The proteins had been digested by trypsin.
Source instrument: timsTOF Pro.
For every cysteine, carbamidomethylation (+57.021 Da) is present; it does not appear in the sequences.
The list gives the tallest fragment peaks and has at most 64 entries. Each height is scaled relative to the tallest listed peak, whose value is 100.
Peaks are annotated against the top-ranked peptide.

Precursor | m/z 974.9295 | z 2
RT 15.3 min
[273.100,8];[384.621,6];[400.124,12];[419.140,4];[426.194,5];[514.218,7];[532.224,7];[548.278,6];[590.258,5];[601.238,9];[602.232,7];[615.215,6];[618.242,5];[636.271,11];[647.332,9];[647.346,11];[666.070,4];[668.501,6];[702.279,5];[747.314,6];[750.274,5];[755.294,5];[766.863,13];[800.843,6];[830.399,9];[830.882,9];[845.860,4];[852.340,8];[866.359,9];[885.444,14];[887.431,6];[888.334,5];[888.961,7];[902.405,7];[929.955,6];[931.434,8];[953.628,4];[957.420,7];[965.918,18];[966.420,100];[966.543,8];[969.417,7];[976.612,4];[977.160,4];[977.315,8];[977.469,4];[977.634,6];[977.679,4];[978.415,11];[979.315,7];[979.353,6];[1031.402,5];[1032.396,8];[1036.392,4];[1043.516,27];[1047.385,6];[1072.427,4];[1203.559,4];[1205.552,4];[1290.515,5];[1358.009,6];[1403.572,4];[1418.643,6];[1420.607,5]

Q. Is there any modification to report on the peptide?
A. No, none.

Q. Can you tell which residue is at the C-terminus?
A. Lysine, i.e. K.

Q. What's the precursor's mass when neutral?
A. Multiplying (m/z − 1.00728) by 2 gives a neutral mass of 1947.844 Da.

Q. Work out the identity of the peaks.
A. y4 = 548.28; y5 = 647.35; y7 = 885.44; y9 = 1043.52; y10 = 1203.56; y12 = 1418.64; y14^2+ = 830.40; b5 = 618.24; b10^2+ = 601.24; b3-H2O = 400.12; b7-H2O = 888.33; b9-NH3 = 1047.39; a5 = 590.26; p-H2O^2+ = 965.92; p-NH3^2+ = 966.42

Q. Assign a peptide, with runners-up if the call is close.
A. ECQISQCGTHTVCQLK
Confidence: 0.99

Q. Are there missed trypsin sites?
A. Count: 0.

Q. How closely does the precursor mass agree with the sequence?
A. A theoretical m/z of 974.9373 puts the error at -8.0 ppm.